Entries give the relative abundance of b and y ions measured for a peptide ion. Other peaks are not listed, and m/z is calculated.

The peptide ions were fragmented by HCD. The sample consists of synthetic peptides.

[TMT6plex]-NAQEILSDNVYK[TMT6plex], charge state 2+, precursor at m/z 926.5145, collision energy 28
    {344.213, 330} [b1]
    {376.276, 770} [y1]
    {415.250, 300} [b2]
    {539.339, 670} [y2]
    {543.309, 380} [b3]
    {672.351, 520} [b4]
    {752.450, 1000} [y4]
    {785.435, 680} [b5]
    {867.477, 370} [y5]
    {898.520, 800} [b6]
    {954.509, 770} [y6]
    {985.552, 220} [b7]
    {1067.593, 750} [y7]
    {1100.578, 870} [b8]
    {1180.677, 410} [y8]
    {1313.690, 320} [b10]
    {1437.779, 240} [y10]
    {1476.753, 250} [b11]

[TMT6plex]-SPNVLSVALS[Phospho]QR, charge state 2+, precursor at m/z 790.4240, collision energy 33
    {175.119, 260} [y1]
    {303.178, 460} [y2]
    {317.202, 1000} [b1]
    {470.176, 30} [y3]
    {528.298, 80} [b3]
    {627.366, 220} [b4]
    {740.450, 240} [b5]
    {827.482, 170} [b6]
    {926.551, 160} [b7]
    {997.588, 190} [b8]
    {1110.672, 40} [b9]

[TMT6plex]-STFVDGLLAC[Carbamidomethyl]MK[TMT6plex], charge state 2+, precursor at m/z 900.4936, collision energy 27
    {317.202, 190} [b1]
    {376.276, 270} [y1]
    {418.250, 160} [b2]
    {507.316, 150} [y2]
    {565.318, 200} [b3]
    {664.387, 210} [b4]
    {667.347, 220} [y3]
    {738.384, 290} [y4]
    {779.414, 1000} [b5]
    {836.435, 100} [b6]
    {851.468, 220} [y5]
    {949.519, 170} [b7]
    {964.552, 50} [y6]
    {1021.574, 690} [y7]
    {1062.603, 130} [b8]
    {1133.640, 100} [b9]
    {1136.600, 140} [y8]
    {1235.669, 70} [y9]
    {1293.671, 30} [b10]
    {1382.737, 30} [y10]
    {1483.785, 30} [y11]

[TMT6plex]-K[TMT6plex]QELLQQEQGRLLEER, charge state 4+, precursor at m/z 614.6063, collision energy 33
    {175.119, 333} [y1]
    {304.162, 833} [y2]
    {422.768, 167} [b3^2]
    {479.310, 333} [b4^2]
    {500.780, 333} [y8^2]
    {535.852, 333} [b5^2]
    {599.684, 167} [b11^3]
    {599.882, 333} [b6^2]
    {718.088, 1000} [b14^3]
    {728.432, 167} [b8^2]
    {761.102, 333} [b15^3]

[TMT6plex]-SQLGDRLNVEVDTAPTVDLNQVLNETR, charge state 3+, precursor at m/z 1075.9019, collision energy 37
    {175.119, 120} [y1]
    {276.167, 230} [y2]
    {317.202, 80} [b1]
    {405.209, 30} [y3]
    {443.751, 80} [b6^2]
    {445.261, 100} [b2]
    {500.293, 10} [b7^2]
    {519.252, 90} [y4]
    {557.314, 90} [b8^2]
    {558.345, 60} [b3]
    {606.849, 50} [b9^2]
    {615.366, 20} [b4]
    {632.336, 130} [y5]
    {671.370, 340} [b10^2]
    {720.904, 110} [b11^2]
    {730.393, 170} [b5]
    {731.405, 160} [y6]
    {749.897, 40} [y13^2]
    {778.418, 1000} [b12^2]
    {828.941, 340} [b13^2]
    {859.463, 80} [y7]
    {864.460, 320} [b14^2]
    {886.494, 10} [b6]
    {912.986, 20} [b15^2]
    {963.510, 40} [b16^2]
    {973.506, 120} [y8]
    {1013.044, 10} [b17^2]
    {1070.558, 170} [b18^2]
    {1086.590, 240} [y9]
    {1113.621, 20} [b8]
    {1127.100, 10} [b19^2]
    {1184.121, 10} [b20^2]
    {1201.617, 140} [y10]
    {1212.690, 10} [b9]
    {1248.151, 10} [b21^2]
    {1248.656, 50} [y22^2]
    {1300.686, 60} [y11]
    {1341.732, 30} [b10]
    {1401.733, 70} [y12]
    {1440.801, 10} [b11]
    {1498.786, 190} [y13]
    {1555.828, 30} [b12]
    {1569.823, 30} [y14]
    {1656.875, 20} [b13]
    {1670.871, 60} [y15]
    {1727.913, 20} [b14]

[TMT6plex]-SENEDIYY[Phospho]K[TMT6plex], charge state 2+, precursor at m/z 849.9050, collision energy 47
    {317.202, 400} [b1]
    {376.276, 310} [y1]
    {446.245, 330} [b2]
    {560.288, 190} [b3]
    {619.305, 140} [y2]
    {689.330, 190} [b4]
    {782.369, 80} [y3]
    {804.357, 1000} [b5]
    {895.453, 40} [y4]
    {917.441, 100} [b6]
    {1080.505, 40} [b7]